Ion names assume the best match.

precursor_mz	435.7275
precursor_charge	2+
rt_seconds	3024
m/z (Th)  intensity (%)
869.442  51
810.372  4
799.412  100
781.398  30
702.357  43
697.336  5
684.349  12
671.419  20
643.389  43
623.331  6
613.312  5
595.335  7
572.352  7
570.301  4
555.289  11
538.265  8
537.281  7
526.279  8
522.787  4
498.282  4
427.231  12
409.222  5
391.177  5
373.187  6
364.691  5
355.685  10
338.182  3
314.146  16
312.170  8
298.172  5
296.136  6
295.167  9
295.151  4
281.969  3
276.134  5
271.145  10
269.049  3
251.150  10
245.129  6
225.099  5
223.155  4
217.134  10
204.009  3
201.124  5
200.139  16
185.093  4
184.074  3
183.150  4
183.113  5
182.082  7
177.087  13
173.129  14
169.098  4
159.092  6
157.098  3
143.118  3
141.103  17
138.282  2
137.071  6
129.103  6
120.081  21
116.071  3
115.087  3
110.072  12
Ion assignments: 110.072 -> immonium H, 120.081 -> immonium F, 141.103 -> a2, 169.098 -> b2, 177.087 -> y2, 217.134 -> internal PF-CO, 223.155 -> internal LH-CO, 225.099 -> internal HS, 245.129 -> internal PF, 251.150 -> internal LH, 276.134 -> internal FQ, 296.136 -> y3-H2O, 314.146 -> y3, 338.182 -> internal LHS, 373.187 -> internal PFQ, 409.222 -> y4-H2O, 427.231 -> y4, 526.279 -> internal FQLH, 537.281 -> y5-H2O, 538.265 -> y5-NH3, 555.289 -> y5, 623.331 -> internal PFQLH, 684.349 -> y6-H2O, 702.357 -> y6, 781.398 -> b7, 799.412 -> y7
Best candidate: APFQLHSA, high
Precursor mass error: +1.0 ppm
Explained intensity: 55%
Cleavages seen: 7 of 7
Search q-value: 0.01
Species: Homo sapiens
Precursor neutral mass: 869.440 Da
Order not shown by the fragments: none

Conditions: Source species: Homo sapiens. The analysis was done without digesting the sample with a protease. The peptides were measured on Orbitrap Ascend.